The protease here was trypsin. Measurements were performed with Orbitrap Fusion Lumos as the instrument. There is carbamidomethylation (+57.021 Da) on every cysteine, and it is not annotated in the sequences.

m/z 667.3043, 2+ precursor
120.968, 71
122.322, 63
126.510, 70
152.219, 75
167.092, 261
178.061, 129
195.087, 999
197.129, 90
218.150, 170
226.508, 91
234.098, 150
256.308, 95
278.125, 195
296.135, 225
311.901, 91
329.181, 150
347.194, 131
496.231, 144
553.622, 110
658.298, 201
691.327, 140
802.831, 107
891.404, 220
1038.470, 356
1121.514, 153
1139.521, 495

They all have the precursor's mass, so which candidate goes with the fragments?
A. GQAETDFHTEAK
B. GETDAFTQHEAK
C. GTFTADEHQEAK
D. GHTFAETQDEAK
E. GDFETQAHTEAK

D (GHTFAETQDEAK). Tally of matched b and y ions: 2 for A, 2 for B, 2 for C, 8 for D and 2 for E.

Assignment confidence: 99%
Ions assigned: y2+ (218.150); y3+ (347.194); y6+ (691.327); y8+ (891.404); y9+ (1038.470); y10+ (1139.521); b2+ (195.087); b3+ (296.135); y3-H2O+ (329.181); y10-H2O+ (1121.514); b3-H2O+ (278.125); b5-H2O+ (496.231); a2+ (167.092); prec-H2O++ (658.298)